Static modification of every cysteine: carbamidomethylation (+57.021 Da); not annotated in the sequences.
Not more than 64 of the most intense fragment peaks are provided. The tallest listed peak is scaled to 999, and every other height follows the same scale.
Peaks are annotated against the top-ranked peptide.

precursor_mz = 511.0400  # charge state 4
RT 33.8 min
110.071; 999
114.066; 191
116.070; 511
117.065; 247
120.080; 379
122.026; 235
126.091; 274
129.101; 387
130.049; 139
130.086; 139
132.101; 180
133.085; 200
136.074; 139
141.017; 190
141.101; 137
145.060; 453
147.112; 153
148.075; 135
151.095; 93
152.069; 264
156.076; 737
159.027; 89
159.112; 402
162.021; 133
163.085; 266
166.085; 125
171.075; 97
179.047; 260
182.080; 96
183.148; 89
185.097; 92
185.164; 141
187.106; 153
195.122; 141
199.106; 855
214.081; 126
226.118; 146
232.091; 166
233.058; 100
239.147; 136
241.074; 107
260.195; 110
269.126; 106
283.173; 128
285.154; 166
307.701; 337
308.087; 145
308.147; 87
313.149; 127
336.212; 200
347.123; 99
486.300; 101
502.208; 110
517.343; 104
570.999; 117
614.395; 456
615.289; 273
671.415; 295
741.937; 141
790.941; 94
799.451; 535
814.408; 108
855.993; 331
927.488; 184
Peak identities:
- 117.065: a2
- 129.101: y1-H2O
- 130.086: y1-NH3
- 145.060: b2
- 147.112: y1
- 214.081: b3-H2O
- 232.091: b3
- 285.154: int(NLG)
- 307.701: y5++
- 313.149: b4-H2O
- 336.212: y6++
- 517.343: y4
- 570.999: y15+++
- 614.395: y5
- 671.415: y6
- 741.937: y13++
- 790.941: y14-NH3++
- 799.451: y14++
- 855.993: y15++
Proposed peptides:
1) SGSVIDQ(+0.98)SRVLNLGPITRK - 55%
2) SGSVIDQSRVLN(+0.98)LGPITRK - 45%
Observed mass: 2040.131 Da

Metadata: Sample organism: Homo sapiens. Sample details: material: urine; clinical group: healthy; extract: endogenous peptide fraction (ultrafiltrate); fraction: fraction 7-9; method: LC-MS/MS, Q Exactive. Fragmentation was done with HCD.